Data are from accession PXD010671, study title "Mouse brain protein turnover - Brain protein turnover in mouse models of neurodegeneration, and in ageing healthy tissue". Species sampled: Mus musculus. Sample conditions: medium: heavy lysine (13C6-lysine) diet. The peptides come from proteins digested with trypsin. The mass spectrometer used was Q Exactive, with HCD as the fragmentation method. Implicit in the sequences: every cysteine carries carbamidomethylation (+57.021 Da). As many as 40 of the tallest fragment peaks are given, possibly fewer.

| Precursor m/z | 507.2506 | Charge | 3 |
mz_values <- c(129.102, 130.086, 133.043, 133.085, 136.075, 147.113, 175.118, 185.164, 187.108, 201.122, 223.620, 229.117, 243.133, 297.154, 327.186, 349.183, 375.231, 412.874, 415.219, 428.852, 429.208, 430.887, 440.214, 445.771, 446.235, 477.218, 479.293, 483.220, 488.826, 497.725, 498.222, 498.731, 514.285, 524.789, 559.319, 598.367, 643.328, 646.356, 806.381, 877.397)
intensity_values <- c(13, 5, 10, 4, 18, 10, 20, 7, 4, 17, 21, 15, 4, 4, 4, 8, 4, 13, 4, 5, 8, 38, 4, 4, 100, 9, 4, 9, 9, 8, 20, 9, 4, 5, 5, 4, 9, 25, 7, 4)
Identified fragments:
175.118,y1+
349.183,y3+
446.235,y4+
223.620,y4++
559.319,y5+
646.356,y6+
806.381,y7+
229.117,b2+
514.285,b5+
643.328,b6+
429.208,y4-NH3+
201.122,a2+
243.133,int LE
415.219,int ETAL
133.043,immonium C(cam)
Matches:
1. VETALEACSLPSSR (99%)
Modifications: only the fixed ones; Formula: C62H106N18O24S; Monoisotopic mass: 1518.7348 Da; Precursor mass error: -3.2 ppm; Bond coverage: 9 of 13; Species: Mus musculus; Measured neutral mass: 1518.730 Da